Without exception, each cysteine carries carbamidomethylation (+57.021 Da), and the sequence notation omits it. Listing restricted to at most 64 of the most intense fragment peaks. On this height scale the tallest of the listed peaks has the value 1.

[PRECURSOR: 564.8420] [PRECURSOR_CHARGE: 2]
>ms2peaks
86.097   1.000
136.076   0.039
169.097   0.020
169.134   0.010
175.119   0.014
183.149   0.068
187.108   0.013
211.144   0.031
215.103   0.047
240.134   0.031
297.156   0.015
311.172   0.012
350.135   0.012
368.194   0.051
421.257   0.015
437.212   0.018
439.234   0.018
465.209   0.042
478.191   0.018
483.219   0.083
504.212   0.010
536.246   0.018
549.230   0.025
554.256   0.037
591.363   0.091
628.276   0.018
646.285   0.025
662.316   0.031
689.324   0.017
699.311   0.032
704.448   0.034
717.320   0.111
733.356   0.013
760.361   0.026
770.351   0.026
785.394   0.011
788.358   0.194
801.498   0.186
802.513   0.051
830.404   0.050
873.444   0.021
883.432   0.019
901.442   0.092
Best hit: VDIPIGIVFR
Confidence: 99%
Intensity explained: 56% | Source protein: DNA-directed RNA polymerase subunit beta (BJF96_g1552, A0A2J8CEE7) | Location: 305-314 | Observed mass: 1127.669 Da
Assigned peaks:
- imm L/I, 86.097
- y1, 175.119
- int(IP-CO), 183.149
- a2, 187.108
- int(IP), 211.144
- b2, 215.103
- y3, 421.257
- y5, 591.363
- y6, 704.448
- y7, 801.498

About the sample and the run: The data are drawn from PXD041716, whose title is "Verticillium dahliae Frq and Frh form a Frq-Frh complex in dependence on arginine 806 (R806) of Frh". This sample is of Verticillium dahliae JR2 origin. Experimental condition: strain: JR2; material: mycelium; medium: simulated xylem medium; time: 2 days; extract: GFP pull-down eluate. Digestion was done with trypsin. Acquired on Q Exactive HF. Fragment peaks have been charge-reduced to 1+ wherever their charge could be determined.